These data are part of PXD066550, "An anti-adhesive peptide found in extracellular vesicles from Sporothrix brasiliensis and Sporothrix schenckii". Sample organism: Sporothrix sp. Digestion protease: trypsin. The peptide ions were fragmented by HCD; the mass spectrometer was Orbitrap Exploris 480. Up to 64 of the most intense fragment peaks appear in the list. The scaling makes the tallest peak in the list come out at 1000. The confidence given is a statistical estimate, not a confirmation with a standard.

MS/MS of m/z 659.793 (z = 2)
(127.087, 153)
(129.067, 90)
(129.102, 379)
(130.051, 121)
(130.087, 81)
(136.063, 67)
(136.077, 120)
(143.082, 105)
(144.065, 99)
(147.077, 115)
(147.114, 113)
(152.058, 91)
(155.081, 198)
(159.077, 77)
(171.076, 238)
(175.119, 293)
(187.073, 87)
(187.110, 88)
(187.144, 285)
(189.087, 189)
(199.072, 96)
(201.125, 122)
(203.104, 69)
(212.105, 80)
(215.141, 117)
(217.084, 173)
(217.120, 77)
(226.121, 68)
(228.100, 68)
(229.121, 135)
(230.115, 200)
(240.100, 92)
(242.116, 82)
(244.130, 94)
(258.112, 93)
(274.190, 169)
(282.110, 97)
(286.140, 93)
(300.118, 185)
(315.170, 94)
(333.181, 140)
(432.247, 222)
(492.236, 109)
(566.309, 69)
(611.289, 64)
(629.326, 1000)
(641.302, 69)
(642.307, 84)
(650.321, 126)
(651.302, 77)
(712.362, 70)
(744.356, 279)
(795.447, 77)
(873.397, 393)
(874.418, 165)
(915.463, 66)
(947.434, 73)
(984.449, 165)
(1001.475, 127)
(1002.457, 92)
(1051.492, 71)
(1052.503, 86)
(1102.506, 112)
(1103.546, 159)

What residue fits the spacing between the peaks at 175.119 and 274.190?
The gap is 99.071, which matches valine (V), residue mass 99.068.

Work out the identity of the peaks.
y1+ at 175.119 | a2+ at 189.087 | b2-H2O+ at 199.072 | b2+ at 217.084 | y2+ at 274.190 | b3-H2O+ at 300.118 | y5++ at 315.170 | y5+ at 629.326 | y6+ at 744.356 | y7+ at 873.397 | y9+ at 1102.506

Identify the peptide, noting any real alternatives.
DTTQEDPEEVR (prob. 0.99)